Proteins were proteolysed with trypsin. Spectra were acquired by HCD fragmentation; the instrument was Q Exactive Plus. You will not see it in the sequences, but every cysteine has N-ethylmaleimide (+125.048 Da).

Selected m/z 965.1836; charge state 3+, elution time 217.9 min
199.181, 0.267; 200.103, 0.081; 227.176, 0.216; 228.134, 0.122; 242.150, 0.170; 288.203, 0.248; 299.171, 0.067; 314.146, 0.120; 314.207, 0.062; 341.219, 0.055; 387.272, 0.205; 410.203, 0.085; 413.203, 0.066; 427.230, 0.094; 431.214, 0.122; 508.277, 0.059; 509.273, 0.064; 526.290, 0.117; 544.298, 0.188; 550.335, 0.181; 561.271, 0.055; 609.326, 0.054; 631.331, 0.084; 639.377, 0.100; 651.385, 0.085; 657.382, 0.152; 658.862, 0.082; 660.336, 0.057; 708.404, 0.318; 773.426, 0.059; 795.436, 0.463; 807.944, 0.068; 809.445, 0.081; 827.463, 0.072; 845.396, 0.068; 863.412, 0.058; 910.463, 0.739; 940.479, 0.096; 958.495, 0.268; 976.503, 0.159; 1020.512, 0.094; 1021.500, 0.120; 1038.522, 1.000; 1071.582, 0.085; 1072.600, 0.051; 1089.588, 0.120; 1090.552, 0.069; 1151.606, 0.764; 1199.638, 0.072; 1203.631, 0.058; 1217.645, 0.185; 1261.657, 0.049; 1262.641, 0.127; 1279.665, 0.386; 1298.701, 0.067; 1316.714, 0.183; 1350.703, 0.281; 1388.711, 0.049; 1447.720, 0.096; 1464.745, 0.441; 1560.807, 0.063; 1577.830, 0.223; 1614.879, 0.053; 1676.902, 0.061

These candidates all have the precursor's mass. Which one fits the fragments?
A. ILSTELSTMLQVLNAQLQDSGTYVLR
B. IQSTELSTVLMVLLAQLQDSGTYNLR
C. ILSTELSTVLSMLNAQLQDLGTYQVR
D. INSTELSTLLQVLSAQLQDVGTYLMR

A, that is, ILSTELSTMLQVLNAQLQDSGTYVLR.

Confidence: 0.99
Interpreted peaks: y9+ (1038.522), y10+ (1151.606), y8+ (910.463), y7+ (795.436), y13+ (1464.745), y11+ (1279.665), y6+ (708.404), y12+ (1350.703), b9-H2O+ (958.495), a2+ (199.181), y2+ (288.203), y14+ (1577.830), b2+ (227.176), y3+ (387.272), b5+ (544.298), b11+ (1217.645), b12+ (1316.714), y4+ (550.335), int(LQ) (242.150), b9+ (976.503), b6+ (657.382), y11-NH3+ (1262.641), int(LSTE) (431.214), int(QV) (228.134), int(NAQ) (314.146), b10+ (1089.588), y9-NH3+ (1021.500), b5-H2O+ (526.290), b6-H2O+ (639.377), y13-NH3+ (1447.720), int(LNAQ) (427.230), y9-H2O+ (1020.512), b10-H2O+ (1071.582), y5+ (651.385), y11-H2O++ (631.331), int(AQ) (200.103), b11-H2O+ (1199.638), b12-H2O+ (1298.701), int(LNA) (299.171), y14-NH3+ (1560.807), b3+ (314.207), y15+ (1676.902), int(LQV) (341.219), b15+ (1614.879), y11-H2O+ (1261.657)